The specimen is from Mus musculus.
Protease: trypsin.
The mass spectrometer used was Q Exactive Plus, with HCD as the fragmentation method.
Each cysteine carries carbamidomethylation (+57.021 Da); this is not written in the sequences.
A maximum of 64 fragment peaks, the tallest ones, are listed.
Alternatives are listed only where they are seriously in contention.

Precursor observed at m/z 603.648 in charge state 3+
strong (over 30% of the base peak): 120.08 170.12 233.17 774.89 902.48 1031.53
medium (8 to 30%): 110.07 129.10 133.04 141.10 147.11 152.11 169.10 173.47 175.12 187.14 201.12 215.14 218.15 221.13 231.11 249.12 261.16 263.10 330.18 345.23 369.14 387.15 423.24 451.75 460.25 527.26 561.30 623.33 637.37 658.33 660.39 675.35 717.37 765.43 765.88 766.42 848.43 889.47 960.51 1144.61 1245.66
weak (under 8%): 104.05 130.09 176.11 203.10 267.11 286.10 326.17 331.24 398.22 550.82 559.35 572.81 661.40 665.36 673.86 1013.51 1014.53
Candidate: LFDSTTLEHQK(hib)TFR
Probability: 90%
Formula: C81H125N21O26 | Calculated mass: 1807.9105 Da | Intensity explained: 59% | Protein match: Eukaryotic translation initiation factor 3 subunit I (Eif3i, Q9QZD9) | Observed mass: 1807.922 Da
Marked peaks: 175.12 -> y1 | 423.24 -> y3 | 637.37 -> y4 | 765.43 -> y5 | 902.48 -> y6 | 451.75 -> y6^2 | 1031.53 -> y7 | 1144.61 -> y8 | 572.81 -> y8^2 | 1245.66 -> y9 | 623.33 -> y9^2 | 673.86 -> y10^2 | 717.37 -> y11^2 | 774.89 -> y12^2 | 848.43 -> y13^2 | 261.16 -> b2 | 1013.51 -> y7-H2O | 665.36 -> y10-NH3^2 | 765.88 -> y12-H2O^2 | 233.17 -> a2 | 187.14 -> int TL-CO | 203.10 -> int TT | 215.14 -> int TL | 221.13 -> int TF-CO | 231.11 -> int TF-H2O | 249.12 -> int TF | 263.10 -> int FD | 267.11 -> int EH | 110.07 -> imm. H | 120.08 -> imm. F